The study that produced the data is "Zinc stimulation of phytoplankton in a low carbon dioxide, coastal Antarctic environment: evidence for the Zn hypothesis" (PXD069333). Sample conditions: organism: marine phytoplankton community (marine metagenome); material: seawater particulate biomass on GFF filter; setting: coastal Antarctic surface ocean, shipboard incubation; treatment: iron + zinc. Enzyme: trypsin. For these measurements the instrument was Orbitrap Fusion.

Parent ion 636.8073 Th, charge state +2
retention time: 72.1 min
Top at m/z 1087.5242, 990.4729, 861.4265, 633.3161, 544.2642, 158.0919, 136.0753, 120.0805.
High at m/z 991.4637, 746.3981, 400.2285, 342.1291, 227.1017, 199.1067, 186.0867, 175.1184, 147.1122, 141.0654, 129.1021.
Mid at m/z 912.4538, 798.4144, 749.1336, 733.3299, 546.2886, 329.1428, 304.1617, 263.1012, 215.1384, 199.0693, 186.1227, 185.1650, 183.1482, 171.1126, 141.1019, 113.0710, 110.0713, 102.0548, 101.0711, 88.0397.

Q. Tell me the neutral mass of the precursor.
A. First m/z − 1.00728, then × 2: 1271.600 Da.

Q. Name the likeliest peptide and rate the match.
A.
1. NAPEDLSLEER (0.99)

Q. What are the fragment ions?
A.
158.0919: a2
544.2642: y9^2
861.4265: y7
1087.5242: y9
633.3161: y5
990.4729: y8
175.1184: y1
199.1067: internal-PE-CO
227.1017: internal-PE
746.3981: y6
342.1291: internal-PED
186.0867: b2
546.2886: y4
88.0397: imm(D)
304.1617: y2
102.0548: imm(E)

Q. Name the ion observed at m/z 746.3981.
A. The ion y6 gives the peak at m/z 746.3981; it corresponds to the last 6 residues (LSLEER), charge 1+.

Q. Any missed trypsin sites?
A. No.

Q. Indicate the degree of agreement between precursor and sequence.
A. The calculated m/z equals 636.8070; accordingly, the error equals +0.5 ppm.